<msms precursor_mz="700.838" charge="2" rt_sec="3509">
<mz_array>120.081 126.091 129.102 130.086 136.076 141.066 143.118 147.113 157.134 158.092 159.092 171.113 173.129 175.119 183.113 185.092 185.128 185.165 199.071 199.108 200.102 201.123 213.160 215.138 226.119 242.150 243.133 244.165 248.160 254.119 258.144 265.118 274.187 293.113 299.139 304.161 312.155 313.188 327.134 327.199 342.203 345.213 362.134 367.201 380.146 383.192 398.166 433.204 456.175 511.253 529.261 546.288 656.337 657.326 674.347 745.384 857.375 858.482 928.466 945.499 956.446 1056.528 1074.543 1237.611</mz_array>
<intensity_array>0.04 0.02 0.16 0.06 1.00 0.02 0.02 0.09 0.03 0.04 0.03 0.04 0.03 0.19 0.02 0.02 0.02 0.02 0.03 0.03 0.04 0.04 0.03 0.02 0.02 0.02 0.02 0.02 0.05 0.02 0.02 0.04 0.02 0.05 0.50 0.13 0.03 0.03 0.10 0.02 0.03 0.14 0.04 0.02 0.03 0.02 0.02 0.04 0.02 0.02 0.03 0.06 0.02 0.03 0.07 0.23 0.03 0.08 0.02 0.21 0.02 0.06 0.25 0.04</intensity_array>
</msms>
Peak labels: 175.119 (y1); 304.161 (y2); 433.204 (y3); 546.288 (y4); 674.347 (y5); 745.384 (y6); 945.499 (y8); 1074.543 (y9); 1237.611 (y10); 327.134 (b2); 456.175 (b3); 158.092 (y1-NH3); 529.261 (y4-NH3); 656.337 (y5-H2O); 657.326 (y5-NH3); 928.466 (y8-NH3); 1056.528 (y9-H2O); 299.139 (a2); 157.134 (internal-LA-CO); 173.129 (internal-SL-CO); 183.113 (internal-SL-H2O); 185.128 (internal-LA); 200.102 (internal-AQ); 201.123 (internal-SL); 215.138 (internal-LE-CO); 242.150 (internal-QL); 243.133 (internal-LE); 265.118 (internal-YE-CO); 293.113 (internal-YE); 313.188 (internal-LAQ); 362.134 (internal-YES-H2O); 380.146 (internal-YES); 136.076 (Imm-Y)
Interpretation: YYESLAQLEER
How sure: 99%
Matched intensity: 74%; Measured neutral mass: 1399.661 Da; Residues the ladder does not order: S4-L5

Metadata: The digestion used trypsin. Instrument for these spectra: Q Exactive.